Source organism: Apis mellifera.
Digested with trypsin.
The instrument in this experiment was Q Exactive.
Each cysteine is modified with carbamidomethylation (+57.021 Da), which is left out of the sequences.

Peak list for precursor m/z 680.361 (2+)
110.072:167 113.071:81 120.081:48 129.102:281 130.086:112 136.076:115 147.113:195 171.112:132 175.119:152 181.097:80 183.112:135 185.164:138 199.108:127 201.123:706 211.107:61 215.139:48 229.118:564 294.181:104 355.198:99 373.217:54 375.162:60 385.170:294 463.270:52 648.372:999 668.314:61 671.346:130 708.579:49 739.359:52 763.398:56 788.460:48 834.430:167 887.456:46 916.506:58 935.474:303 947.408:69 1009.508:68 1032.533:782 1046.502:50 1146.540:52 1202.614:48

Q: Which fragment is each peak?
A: 120.08 (immonium F), 129.10 (y1-18), 130.09 (y1-17), 147.11 (y1), 171.11 (internal VA), 181.10 (internal PT-18), 199.11 (internal PT), 201.12 (a2), 211.11 (b2-18), 229.12 (b2), 294.18 (y2), 355.20 (internal PSVA), 385.17 (internal PTAD), 648.37 (y6), 671.35 (parent-18(2+)), 763.40 (y7), 834.43 (y8), 935.47 (y9), 1032.53 (y10)

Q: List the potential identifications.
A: EVVPTADPSVAFK (very high, 99%)

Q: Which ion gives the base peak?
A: m/z 648.372 is assigned as y6, that is, the last 6 residues (PSVAFK), charge 1+.

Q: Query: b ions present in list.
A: b2.